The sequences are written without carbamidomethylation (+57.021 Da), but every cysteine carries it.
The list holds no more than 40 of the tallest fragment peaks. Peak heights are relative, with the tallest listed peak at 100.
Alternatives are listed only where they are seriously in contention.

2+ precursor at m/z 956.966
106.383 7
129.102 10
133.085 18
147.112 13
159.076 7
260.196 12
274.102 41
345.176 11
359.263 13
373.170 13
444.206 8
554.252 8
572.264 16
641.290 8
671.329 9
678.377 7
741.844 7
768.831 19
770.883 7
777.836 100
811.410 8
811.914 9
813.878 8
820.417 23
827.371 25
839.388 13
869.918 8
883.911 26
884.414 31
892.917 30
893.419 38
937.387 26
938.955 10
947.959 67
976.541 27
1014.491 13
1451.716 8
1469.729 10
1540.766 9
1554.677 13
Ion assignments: y1-H2O (129.102), y1 (147.112), b2 (159.076), y2 (260.196), b3 (274.102), a4 (345.176), y3 (359.263), b4 (373.170), b5 (444.206), b7-H2O (554.252), b7 (572.264), b8 (671.329), y6 (678.377), y16(2+) (770.883), y17-H2O(2+) (811.410), y17-H2O(2+) isotope (811.914), y17(2+) (820.417), b10 (937.387), precursor-H2O(2+) (947.959), y10 (976.541), y15-H2O (1451.716), y15 (1469.729), y16 (1540.766), b17 (1554.677)
Suggested sequence: SADVAGAVIDGAGLGFDVLK with a calcium ion in place of two protons (+37.947 Da) (unlocalised) (high)

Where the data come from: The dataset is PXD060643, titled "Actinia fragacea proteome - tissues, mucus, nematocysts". The sample was taken from Actinia fragacea. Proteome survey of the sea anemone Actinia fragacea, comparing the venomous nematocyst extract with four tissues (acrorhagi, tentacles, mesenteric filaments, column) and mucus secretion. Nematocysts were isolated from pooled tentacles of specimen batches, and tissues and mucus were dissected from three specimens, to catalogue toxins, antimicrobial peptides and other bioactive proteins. Digest: trypsin. Mass spectrometer Q Exactive HF, fragmentation HCD.